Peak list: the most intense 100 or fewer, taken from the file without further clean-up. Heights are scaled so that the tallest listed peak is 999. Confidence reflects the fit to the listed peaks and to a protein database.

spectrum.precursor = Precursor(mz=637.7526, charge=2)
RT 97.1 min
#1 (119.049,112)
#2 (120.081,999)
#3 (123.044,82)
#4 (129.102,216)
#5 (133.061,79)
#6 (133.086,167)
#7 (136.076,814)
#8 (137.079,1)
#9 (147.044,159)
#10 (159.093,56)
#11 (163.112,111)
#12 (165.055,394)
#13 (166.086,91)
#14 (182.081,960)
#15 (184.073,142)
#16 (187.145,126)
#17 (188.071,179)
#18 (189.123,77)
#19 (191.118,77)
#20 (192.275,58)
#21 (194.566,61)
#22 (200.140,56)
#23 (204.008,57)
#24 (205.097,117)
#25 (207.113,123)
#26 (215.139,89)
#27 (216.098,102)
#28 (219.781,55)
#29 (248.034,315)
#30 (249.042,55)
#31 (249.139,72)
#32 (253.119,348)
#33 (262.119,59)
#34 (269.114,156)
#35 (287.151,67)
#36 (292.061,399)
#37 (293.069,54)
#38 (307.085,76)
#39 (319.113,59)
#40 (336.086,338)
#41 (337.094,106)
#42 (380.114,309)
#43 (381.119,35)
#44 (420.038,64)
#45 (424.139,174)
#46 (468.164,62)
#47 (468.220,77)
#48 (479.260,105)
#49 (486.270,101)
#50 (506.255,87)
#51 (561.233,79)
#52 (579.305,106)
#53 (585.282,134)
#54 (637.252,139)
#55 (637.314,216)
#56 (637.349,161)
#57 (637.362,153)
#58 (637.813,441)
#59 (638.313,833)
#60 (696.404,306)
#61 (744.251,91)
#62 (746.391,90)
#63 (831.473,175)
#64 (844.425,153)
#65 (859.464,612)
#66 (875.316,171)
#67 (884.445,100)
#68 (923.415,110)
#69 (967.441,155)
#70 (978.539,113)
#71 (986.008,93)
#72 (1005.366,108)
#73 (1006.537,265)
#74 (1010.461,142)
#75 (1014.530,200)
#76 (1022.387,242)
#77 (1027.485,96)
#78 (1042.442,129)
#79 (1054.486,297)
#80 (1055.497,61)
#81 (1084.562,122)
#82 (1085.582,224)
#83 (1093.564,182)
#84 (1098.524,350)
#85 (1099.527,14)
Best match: NTDDWENFAY (0.90)
Molecular formula: C57H71N13O21 | Explained intensity: 25% | Backbone bonds with an ion: 4 of 9 | Observed mass: 1273.491 Da | Residues whose order the peaks leave open: N1-T2, D3-N7
Fragment matches: 182.08 = y1 +Y, 253.12 = y2 +A, 216.10 = b2 +NT, 875.32 = b7, 1022.39 = b8 +F, 744.25 = b6-NH3, 1005.37 = b8-NH3, 120.08 = Imm-F, 136.08 = Imm-Y, 159.09 = Imm-W, 137.08 = Imm-Y 13C

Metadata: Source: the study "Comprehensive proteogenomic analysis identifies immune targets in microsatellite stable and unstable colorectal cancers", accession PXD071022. Source species: Homo sapiens. Conditions of this sample: material: primary tumor tissue (colon); clinical group: colorectal adenocarcinoma; extract: HLA class I peptides (W6/32 immunoprecipitation). No protease was added before measurement. For these measurements the instrument was Orbitrap Ascend.